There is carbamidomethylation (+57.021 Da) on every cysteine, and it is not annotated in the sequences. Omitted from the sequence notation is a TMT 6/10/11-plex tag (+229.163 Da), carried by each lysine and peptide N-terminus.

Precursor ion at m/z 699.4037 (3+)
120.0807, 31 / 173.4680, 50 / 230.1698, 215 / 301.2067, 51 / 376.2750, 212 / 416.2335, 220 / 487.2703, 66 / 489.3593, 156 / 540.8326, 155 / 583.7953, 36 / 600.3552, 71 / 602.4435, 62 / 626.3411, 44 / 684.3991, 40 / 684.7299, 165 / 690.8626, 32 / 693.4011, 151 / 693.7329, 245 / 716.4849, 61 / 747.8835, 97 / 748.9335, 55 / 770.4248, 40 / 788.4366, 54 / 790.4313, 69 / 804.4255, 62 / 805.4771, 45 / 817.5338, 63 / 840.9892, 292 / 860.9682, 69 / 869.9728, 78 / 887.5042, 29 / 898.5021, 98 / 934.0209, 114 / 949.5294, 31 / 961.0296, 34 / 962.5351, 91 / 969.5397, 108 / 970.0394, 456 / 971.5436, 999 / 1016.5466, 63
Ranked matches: no confident match
Precursor neutral mass: 2095.189 Da

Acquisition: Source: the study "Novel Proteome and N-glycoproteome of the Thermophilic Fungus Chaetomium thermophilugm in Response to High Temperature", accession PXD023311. Organism(s): Thermochaetoides thermophila. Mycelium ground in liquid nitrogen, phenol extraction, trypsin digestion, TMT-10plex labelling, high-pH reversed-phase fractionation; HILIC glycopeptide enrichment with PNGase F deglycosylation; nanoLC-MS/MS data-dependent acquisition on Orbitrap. Sample details: strain: CGMCC 3.17990; material: mycelium; medium: CCM medium; time: 3 days growth; temperature: 30, 50 and 55 °C mixed in one TMT set; fraction: 15. Peptides were generated by digestion with trypsin. How were the spectra acquired? On Q Exactive Plus, using HCD.